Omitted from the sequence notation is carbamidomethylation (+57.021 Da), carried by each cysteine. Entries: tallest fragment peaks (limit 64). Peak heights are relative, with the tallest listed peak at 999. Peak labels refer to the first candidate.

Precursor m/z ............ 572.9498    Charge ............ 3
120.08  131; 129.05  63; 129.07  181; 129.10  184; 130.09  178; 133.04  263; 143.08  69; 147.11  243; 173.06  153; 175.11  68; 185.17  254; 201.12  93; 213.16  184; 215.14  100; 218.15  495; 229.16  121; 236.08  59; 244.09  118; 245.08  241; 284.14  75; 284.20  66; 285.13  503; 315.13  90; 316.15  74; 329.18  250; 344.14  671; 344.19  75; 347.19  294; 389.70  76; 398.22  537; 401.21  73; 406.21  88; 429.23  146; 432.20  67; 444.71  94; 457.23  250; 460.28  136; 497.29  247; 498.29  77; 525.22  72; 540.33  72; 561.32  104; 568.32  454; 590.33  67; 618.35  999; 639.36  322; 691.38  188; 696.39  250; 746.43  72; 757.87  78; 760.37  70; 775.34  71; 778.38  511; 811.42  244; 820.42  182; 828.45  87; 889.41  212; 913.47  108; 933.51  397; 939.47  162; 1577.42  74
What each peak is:
147.11 → y1 +K
218.15 → y2 +A
347.19 → y3 +E
460.28 → y4 +I
561.32 → y5 +T
618.35 → y6 +G
778.38 → y7 +C
389.70 → y7++
285.13 → b2 +FH
398.22 → b3 +L
497.29 → b4 +V
568.32 → b5 +A
639.36 → b6 +A
696.39 → b7 +G
811.42 → b8 +D
406.21 → b8++
939.47 → b9 +Q
129.10 → y1-H2O
130.09 → y1-NH3
201.12 → y2-NH3
329.18 → y3-H2O
760.37 → y7-H2O
889.41 → y8-NH3
444.71 → y8-H2O++
540.33 → a5
129.07 → internal AG
143.08 → internal AA
173.06 → internal GD
185.17 → internal LV-CO
213.16 → internal LV
215.14 → internal TI
244.09 → internal DQ
284.20 → internal LVA
315.13 → internal AAGD
120.08 → imm. F
133.04 → imm. C(cam)
Peptide candidates:
#1 FHLVAAGDQCGTIEAK	very high, 99%
Formula: C74H117N21O24S; Backbone bonds with an ion: 14 of 15; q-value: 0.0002; Protein: DNA, SC010 (AO090010000417, Q2TWU2); Location: 48-63; Organism: Aspergillus oryzae; Precursor neutral mass: 1715.828 Da

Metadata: Species in the dataset: Lathyrus oleraceus and Aspergillus oryzae RIB40. Recorded for this sample: material: aqueous extract of colonized pea; time: 7 days; medium: whole yellow pea (solid-state fermentation). Proteolysis was carried out with trypsin. The spectra were recorded on Orbitrap Exploris 480.